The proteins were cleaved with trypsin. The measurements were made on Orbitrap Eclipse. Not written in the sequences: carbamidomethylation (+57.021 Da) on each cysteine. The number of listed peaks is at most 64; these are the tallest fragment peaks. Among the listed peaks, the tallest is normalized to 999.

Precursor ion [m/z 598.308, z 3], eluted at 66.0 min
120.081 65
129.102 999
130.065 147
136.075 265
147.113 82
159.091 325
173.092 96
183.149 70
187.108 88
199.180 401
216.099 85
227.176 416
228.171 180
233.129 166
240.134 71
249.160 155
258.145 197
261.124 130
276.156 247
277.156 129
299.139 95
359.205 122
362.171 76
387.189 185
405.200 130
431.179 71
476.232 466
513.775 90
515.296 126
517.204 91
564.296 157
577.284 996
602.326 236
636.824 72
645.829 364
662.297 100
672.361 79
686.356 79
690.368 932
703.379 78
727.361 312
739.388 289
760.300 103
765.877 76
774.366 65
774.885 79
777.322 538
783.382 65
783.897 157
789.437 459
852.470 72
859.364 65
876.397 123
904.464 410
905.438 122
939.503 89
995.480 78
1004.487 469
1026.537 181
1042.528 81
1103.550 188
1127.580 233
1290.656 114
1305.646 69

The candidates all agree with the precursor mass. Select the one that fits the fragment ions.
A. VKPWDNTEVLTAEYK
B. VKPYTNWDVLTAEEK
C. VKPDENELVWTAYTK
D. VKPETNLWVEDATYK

It's B: VKPYTNWDVLTAEEK.

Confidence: 99%
Assigned peaks: y1-H2O = 129.10 | y5 = 577.28 | y6 = 690.37 | int(PYTNWD) = 777.32 | b8 = 1004.49 | y4 = 476.23 | y7 = 789.44 | y8 = 904.46 | imm(W) = 159.09 | imm(Y) = 136.08 | y2 = 276.16 | y2-H2O = 258.15 | b9 = 1103.55 | y3-H2O = 387.19 | b2 = 228.17 | int(PY-CO) = 233.13 | int(PY) = 261.12 | y3 = 405.20 | int(PYTNW) = 662.30 | int(TA) = 173.09 | int(TNWD) = 517.20 | int(TN) = 216.10 | y1 = 147.11 | y6-H2O = 672.36 | b6-NH3 = 686.36 | b6 = 703.38 | int(PYT) = 362.17 | int(TAEE) = 431.18 | y11 = 1305.65 | y13++ = 783.38